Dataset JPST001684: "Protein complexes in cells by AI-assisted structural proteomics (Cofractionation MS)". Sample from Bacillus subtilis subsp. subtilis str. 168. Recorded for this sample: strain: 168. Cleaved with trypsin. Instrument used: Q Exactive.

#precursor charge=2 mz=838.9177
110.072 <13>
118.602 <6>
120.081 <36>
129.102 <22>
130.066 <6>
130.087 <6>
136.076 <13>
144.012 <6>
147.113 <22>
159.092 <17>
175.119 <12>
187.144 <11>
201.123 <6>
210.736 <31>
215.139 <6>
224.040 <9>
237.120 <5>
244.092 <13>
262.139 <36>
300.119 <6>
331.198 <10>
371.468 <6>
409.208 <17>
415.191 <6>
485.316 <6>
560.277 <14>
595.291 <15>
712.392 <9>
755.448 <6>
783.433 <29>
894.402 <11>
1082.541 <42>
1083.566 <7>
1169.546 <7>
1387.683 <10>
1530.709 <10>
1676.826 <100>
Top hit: REEIALAPSDWFDK, probability 99%
Formula: C76H113N19O24; Error: +0.2 ppm; Order taken from the database: R1-E3, I4-L6, P8-D10
Marked peaks:
147.11  y1+
262.14  y2+
409.21  y3+
595.29  y4+
894.40  y7+
415.19  b3+
712.39  b6+
783.43  b7+
1082.54  b10+
1530.71  b13+
129.10  y1-H2O+
130.09  y1-NH3+
1676.83  prec+
300.12  internal PSD
120.08  F immonium
159.09  W immonium